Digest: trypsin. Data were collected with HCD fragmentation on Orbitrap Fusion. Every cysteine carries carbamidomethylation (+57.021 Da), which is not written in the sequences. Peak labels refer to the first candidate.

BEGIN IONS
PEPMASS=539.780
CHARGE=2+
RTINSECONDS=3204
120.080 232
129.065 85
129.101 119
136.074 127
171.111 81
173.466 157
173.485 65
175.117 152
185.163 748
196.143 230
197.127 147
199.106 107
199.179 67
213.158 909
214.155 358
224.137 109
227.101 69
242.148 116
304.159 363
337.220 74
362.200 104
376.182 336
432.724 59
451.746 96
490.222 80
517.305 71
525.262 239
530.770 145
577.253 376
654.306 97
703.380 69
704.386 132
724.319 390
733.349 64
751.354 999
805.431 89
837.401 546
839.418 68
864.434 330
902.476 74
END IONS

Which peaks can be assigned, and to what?
y1 (175.117); y2 (304.159); y4 (490.222); y5 (577.253); y6 (724.319); y7 (837.401); b2 (242.148); b2-H2O (224.137); b3-H2O (337.220); a2 (214.155); prec-H2O 2+ (530.770); imm. F (120.080)

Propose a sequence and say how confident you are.
QILFSADER [firm]

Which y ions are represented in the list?
y1, y2, y4, y5, y6 and y7.

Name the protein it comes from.
Fructose-bisphosphate aldolase (H4Q32_019069, A0ABQ8LK61), residues 61 to 69 (shared; other genes: 1).

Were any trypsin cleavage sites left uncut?
None present.

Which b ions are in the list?
b2.